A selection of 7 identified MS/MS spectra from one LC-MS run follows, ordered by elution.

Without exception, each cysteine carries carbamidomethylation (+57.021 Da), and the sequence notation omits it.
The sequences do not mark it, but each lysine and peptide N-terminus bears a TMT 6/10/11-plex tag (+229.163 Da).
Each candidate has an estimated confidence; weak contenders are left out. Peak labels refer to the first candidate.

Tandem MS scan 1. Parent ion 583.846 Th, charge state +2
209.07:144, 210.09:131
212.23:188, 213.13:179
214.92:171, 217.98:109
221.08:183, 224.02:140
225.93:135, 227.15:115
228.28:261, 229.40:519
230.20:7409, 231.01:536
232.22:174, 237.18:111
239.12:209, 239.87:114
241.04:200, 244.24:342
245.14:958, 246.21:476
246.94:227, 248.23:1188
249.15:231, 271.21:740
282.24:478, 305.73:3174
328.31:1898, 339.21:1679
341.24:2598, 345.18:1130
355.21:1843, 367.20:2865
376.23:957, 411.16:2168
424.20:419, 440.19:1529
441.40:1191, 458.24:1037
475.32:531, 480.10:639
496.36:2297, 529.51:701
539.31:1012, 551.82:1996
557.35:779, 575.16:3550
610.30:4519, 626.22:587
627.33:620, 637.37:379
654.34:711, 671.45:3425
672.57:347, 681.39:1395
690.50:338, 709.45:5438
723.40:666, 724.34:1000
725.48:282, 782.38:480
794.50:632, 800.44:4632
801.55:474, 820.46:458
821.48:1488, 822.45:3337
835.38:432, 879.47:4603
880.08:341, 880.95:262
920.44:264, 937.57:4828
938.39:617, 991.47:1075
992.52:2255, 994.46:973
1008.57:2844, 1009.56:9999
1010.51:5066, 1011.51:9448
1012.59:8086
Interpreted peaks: [(345.18, "y3"), (458.24, "y4"), (557.35, "y5"), (671.45, "y6"), (800.44, "y7"), (367.20, "b1"), (496.36, "b2"), (610.30, "b3"), (709.45, "b4"), (355.21, "b4²⁺"), (822.45, "b5"), (879.47, "b6"), (992.52, "b7"), (271.21, "y2-NH3"), (539.31, "y5-H2O"), (654.34, "y6-NH3"), (782.38, "y7-H2O"), (339.21, "a1"), (681.39, "a4"), (794.50, "a5"), (440.19, "b6²⁺ or y4-H2O"), (575.16, "prec-H2O²⁺"), (672.57, "y6 isotope"), (801.55, "y7 isotope")]
Call: HENVIGIR [99%]
Formula: C48[13C]4H88N15[15N]O14
Backbone bonds with an ion: 7 of 7

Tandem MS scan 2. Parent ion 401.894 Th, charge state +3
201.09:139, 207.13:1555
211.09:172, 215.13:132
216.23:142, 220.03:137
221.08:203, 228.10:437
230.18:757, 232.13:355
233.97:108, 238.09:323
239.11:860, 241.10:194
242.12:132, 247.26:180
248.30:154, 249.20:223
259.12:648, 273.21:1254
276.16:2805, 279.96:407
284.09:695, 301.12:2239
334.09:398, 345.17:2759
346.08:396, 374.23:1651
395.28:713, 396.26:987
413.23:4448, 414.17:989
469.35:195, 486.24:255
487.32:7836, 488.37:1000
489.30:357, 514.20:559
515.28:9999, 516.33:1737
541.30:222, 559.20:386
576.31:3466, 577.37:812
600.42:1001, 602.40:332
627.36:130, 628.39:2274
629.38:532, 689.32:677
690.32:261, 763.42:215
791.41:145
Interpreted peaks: [(276.16, "y2"), (413.23, "y3"), (207.13, "y3²⁺"), (576.31, "y4"), (689.32, "y5"), (628.39, "b4"), (791.41, "b5"), (259.12, "y2-NH3"), (395.28, "y3-H2O"), (374.23, "a2"), (487.32, "a3"), (345.17, "b1 or y5²⁺"), (515.28, "b3 or b7²⁺"), (414.17, "y3 isotope"), (577.37, "y4 isotope"), (629.38, "b4 isotope"), (690.32, "y5 isotope")]
Call: DGLLYHTR [99%]
Formula: C51[13C]4H87N14[15N]O15
Backbone bonds with an ion: 4 of 7

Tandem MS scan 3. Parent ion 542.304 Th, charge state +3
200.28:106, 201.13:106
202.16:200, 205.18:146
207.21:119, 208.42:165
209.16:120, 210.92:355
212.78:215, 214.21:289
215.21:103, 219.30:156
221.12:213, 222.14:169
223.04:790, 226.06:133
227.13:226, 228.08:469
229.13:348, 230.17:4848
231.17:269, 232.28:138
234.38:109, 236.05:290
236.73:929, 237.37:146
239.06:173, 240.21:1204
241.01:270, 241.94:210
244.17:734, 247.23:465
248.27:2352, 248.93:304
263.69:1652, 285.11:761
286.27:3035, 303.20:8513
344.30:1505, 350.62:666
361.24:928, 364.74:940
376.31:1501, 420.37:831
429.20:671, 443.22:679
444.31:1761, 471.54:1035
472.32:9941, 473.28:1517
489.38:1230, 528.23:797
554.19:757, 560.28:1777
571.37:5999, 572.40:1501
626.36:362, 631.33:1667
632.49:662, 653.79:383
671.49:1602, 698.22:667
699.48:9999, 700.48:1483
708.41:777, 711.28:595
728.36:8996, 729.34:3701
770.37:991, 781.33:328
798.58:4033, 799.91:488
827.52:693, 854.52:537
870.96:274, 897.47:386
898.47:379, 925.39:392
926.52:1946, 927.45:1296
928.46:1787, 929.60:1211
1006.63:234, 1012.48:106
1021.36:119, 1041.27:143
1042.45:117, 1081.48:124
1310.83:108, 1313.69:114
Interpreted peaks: [(303.20, "y2"), (560.28, "y5"), (631.33, "y6"), (728.36, "y7"), (364.74, "y7²⁺"), (827.52, "y8"), (926.52, "y9"), (344.30, "b2"), (472.32, "b3"), (571.37, "b4"), (699.48, "b5"), (798.58, "b6"), (897.47, "b7"), (285.11, "y2-H2O"), (444.31, "a3"), (671.49, "a5"), (286.27, "b4²⁺ or y2-NH3"), (473.28, "b3 isotope"), (572.40, "b4 isotope"), (632.49, "y6 isotope"), (700.48, "b5 isotope"), (729.34, "y7 isotope"), (927.45, "y9 isotope")]
Call: GGQVQVVPAAADQR [99%]
Formula: C66[13C]4H118N21[15N]O22
Backbone bonds with an ion: 9 of 13

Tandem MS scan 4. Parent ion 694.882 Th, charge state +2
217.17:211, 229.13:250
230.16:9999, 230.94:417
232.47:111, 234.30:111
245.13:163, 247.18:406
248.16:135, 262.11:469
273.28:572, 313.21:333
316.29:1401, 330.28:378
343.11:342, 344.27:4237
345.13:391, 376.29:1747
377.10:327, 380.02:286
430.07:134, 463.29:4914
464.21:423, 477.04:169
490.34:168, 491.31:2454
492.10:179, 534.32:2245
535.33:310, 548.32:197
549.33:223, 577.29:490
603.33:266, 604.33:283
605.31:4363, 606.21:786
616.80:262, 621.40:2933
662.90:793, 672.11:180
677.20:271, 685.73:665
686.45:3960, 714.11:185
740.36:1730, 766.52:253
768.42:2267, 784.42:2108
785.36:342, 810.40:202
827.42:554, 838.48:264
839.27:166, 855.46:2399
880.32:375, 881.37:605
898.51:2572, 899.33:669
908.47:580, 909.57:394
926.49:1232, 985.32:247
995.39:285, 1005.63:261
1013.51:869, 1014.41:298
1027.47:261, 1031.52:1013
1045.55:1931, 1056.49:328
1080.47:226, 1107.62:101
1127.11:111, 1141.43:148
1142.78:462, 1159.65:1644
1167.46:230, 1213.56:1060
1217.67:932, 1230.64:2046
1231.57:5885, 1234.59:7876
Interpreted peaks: [(376.29, "y1"), (534.32, "y3"), (621.40, "y4"), (784.42, "y5"), (898.51, "y6"), (1045.55, "y7"), (344.27, "b1"), (491.31, "b2"), (605.31, "b3"), (768.42, "b4"), (855.46, "b5"), (926.49, "b6"), (1013.51, "b7"), (603.33, "y4-H2O"), (604.33, "y4-NH3"), (766.52, "y5-H2O"), (1027.47, "y7-H2O"), (838.48, "b5-NH3"), (908.47, "b6-H2O"), (316.29, "a1"), (577.29, "a3"), (740.36, "a4"), (827.42, "a5"), (463.29, "y2 or a2"), (377.10, "y1 isotope"), (535.33, "y3 isotope"), (606.21, "b3 isotope"), (785.36, "y5 isotope"), (899.33, "y6 isotope"), (1014.41, "b7 isotope")]
Call: NFNYSASK [99%]
Formula: C57[13C]8H99N13[15N]2O18
Backbone bonds with an ion: 7 of 7

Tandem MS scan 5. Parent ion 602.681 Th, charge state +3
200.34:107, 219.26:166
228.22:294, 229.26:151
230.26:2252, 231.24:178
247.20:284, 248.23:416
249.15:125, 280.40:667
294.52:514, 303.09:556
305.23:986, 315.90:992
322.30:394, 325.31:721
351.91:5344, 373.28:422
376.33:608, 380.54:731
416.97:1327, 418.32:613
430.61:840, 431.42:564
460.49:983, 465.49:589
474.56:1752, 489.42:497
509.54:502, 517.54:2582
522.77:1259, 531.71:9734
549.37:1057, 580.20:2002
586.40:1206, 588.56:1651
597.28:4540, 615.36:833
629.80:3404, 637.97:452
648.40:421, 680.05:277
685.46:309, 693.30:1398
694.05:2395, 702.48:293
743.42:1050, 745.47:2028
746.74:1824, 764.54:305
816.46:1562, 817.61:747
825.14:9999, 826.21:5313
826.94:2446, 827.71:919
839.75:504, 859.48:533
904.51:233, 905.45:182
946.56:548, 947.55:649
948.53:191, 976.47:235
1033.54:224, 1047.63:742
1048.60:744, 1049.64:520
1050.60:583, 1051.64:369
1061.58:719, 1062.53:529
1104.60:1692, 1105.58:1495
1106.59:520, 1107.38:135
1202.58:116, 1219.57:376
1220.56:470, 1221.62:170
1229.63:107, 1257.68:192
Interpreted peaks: [(322.30, "y2"), (549.37, "y4"), (648.40, "y5"), (745.47, "y6"), (373.28, "y6²⁺"), (859.48, "y7"), (946.56, "y8"), (1047.63, "y9"), (1104.60, "y10"), (1219.57, "y11"), (702.48, "b2"), (351.91, "b2²⁺"), (947.55, "b5"), (474.56, "b5²⁺"), (1061.58, "b6"), (531.71, "b6²⁺"), (580.20, "b7²⁺"), (1257.68, "b8"), (629.80, "b8²⁺"), (693.30, "b9²⁺"), (743.42, "b10²⁺"), (816.46, "b11²⁺"), (305.23, "y2-NH3"), (685.46, "b2-NH3"), (430.61, "y7²⁺ or b4²⁺"), (522.77, "b6-NH3²⁺ or b6-H2O²⁺"), (948.53, "b5 isotope"), (1062.53, "b6 isotope"), (1105.58, "y10 isotope")]
Call: KDGTSNPVQVFR [99%]
Formula: C74[13C]8H134N20[15N]2O23
Backbone bonds with an ion: 11 of 11

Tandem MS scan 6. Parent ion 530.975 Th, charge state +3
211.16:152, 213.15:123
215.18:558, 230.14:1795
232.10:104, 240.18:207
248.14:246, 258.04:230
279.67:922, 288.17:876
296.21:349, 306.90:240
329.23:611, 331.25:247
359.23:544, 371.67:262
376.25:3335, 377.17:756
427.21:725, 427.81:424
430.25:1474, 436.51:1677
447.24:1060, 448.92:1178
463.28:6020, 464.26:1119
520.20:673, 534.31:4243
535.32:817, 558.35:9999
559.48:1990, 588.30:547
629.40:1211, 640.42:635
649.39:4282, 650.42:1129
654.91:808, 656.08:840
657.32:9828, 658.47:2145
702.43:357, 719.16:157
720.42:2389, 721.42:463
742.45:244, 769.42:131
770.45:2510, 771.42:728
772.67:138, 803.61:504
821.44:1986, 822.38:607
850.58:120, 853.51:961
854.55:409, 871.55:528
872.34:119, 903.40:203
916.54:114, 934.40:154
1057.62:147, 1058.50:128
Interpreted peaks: [(376.25, "y1"), (463.28, "y2"), (534.31, "y3"), (649.39, "y4"), (720.42, "y5"), (821.44, "y6"), (430.25, "b2"), (558.35, "b3"), (279.67, "b3²⁺"), (657.32, "b4"), (770.45, "b5"), (871.55, "b6"), (436.51, "b6²⁺"), (1057.62, "b8"), (702.43, "y5-H2O"), (640.42, "b4-NH3"), (853.51, "b6-H2O"), (427.21, "b6-H2O²⁺"), (331.25, "a1"), (629.40, "a4"), (377.17, "y1 isotope"), (464.26, "y2 isotope"), (535.32, "y3 isotope"), (559.48, "b3 isotope"), (650.42, "y4 isotope"), (658.47, "b4 isotope"), (721.42, "y5 isotope"), (771.42, "b5 isotope"), (822.38, "y6 isotope"), (854.55, "b6-H2O isotope")]
Call: EAQVLTADASK [99%]
Formula: C63[13C]8H121N15[15N]2O23
Backbone bonds with an ion: 9 of 10

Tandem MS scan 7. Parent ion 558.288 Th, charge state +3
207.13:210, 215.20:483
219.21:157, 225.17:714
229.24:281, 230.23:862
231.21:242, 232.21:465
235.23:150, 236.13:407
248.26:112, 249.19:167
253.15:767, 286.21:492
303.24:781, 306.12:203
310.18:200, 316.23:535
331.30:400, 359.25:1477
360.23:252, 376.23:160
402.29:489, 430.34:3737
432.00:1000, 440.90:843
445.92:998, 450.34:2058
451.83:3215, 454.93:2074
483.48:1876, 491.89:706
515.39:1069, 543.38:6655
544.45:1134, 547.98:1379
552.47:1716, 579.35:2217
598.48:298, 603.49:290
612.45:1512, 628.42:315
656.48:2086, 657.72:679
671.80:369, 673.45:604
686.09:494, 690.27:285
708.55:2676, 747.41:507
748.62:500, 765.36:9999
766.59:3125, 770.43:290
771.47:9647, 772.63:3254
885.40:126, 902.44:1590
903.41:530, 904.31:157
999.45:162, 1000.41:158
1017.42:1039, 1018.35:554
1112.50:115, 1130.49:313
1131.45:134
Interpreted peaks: [(232.21, "y2"), (303.24, "y3"), (450.34, "y4"), (579.35, "y5"), (765.36, "y7"), (902.44, "y8"), (451.83, "y8²⁺"), (1017.42, "y9"), (1130.49, "y10"), (359.25, "b1"), (430.34, "b2"), (543.38, "b3"), (656.48, "b4"), (771.47, "b5"), (454.93, "b6²⁺"), (483.48, "b7²⁺"), (547.98, "b8²⁺"), (612.45, "b9²⁺"), (686.09, "b10²⁺"), (215.20, "y2-NH3"), (286.21, "y3-NH3"), (747.41, "y7-H2O"), (445.92, "b6-H2O²⁺"), (603.49, "b9-H2O²⁺"), (331.30, "a1"), (402.29, "a2"), (515.39, "a3"), (628.42, "a4"), (552.47, "prec-H2O³⁺"), (360.23, "b1 isotope"), (544.45, "b3 isotope"), (772.63, "b5 isotope"), (903.41, "y8 isotope"), (1018.35, "y9 isotope"), (1131.45, "y10 isotope")]
Call: EALIDHGEEFAGR [99%]
Formula: C70[13C]4H114N19[15N]O24
Backbone bonds with an ion: 11 of 12

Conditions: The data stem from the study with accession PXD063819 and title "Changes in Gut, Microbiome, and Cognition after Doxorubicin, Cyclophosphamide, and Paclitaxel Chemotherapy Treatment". In terms of species, the sample is from Mus musculus. Mice were treated with chemotherapy (doxorubicin, cyclophosphamide and paclitaxel) to relate intestinal inflammation, gut microbiome changes and cognitive changes. Proteins were quantified in one TMT multiplex combining treated and control samples, split into basic-pH super-fractions. Cleavage enzyme: trypsin. Acquisition instrument: Orbitrap Eclipse. Fragment masses are of low resolution, good to about 0.5 m/z.